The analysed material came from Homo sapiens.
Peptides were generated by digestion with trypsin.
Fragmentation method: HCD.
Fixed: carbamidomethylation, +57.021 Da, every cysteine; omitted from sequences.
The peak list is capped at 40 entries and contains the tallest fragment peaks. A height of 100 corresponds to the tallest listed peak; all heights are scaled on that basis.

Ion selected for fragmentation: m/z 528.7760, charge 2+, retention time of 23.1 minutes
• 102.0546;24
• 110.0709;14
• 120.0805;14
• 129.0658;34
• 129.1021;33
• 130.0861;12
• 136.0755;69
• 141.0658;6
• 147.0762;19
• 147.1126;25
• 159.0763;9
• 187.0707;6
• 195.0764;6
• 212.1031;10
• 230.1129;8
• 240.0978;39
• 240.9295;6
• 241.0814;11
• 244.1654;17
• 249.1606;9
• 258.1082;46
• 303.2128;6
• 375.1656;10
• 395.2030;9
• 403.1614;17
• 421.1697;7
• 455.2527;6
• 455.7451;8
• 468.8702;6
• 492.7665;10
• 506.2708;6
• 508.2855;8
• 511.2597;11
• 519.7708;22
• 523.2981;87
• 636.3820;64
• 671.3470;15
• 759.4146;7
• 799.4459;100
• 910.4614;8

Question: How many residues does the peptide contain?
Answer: The peptide is 8 residues long.

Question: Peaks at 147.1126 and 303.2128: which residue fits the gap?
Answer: The gap comes to 156.1002. The residue that fits is arginine (R), residue mass 156.1011.

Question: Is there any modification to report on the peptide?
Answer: No.

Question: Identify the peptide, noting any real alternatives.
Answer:
#1 EQYLGYRK: 0.99

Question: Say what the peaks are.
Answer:
102.0546 a1
129.1021 y1-H2O
130.0861 y1-NH3
136.0755 immonium Y
147.1126 y1
230.1129 a2
240.0978 b2-H2O
241.0814 b2-NH3
258.1082 b2
303.2128 y2
403.1614 b3-H2O
421.1697 b3
455.7451 y7-NH3++
506.2708 y4-NH3
519.7708 p-H2O++
523.2981 y4
636.3820 y5
799.4459 y6

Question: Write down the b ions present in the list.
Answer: b2 and b3.